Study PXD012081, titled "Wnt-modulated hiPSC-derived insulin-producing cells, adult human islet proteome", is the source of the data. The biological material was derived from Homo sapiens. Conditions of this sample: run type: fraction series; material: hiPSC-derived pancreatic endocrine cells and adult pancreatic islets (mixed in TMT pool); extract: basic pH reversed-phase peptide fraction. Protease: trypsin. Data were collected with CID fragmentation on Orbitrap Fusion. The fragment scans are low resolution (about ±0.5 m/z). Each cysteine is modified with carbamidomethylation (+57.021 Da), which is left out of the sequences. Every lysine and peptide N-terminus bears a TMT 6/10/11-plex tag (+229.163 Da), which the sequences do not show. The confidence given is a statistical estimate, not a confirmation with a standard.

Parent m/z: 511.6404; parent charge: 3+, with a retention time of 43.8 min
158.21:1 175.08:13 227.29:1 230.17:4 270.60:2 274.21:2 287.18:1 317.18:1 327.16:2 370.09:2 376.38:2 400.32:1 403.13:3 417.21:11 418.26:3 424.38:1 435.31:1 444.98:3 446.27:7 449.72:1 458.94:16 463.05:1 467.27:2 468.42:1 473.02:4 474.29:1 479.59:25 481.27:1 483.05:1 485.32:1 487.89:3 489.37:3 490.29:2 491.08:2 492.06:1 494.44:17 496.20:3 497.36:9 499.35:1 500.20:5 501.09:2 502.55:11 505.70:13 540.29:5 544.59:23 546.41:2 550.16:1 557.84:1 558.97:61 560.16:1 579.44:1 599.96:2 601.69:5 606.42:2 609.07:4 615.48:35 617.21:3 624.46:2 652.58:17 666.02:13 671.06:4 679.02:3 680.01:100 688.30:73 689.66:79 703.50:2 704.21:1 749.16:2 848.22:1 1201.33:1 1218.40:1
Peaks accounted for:
ion	m/z
y1+	175.08
y3+	417.21
y5+	617.21
y6++	487.89
y7++	544.59
y8++	609.07
b2+	446.27
b4++	458.94
b5++	494.44
b6++	558.97
b7++	615.48
b8++	680.01
y6-NH3++	479.59
y8-H2O++	599.96
b7-H2O++	606.42
b8-H2O++	671.06
parent-H2O+++	505.70
Candidate peptides:
- SELKAELER	99%
Modified residues: only the fixed ones | Chemical formula: C61[13C]8H119N15[15N]2O21 | Monoisotopic mass: 1531.8976 Da | Explained intensity: 54% | Backbone bonds with an ion: 8 of 8 | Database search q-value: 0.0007 | Protein: Cytoplasmic dynein 1 intermediate chain 2 (DYNC1I2, Q13409) | Organism: Homo sapiens | Precursor neutral mass: 1531.899 Da | Stretches of unproven order: none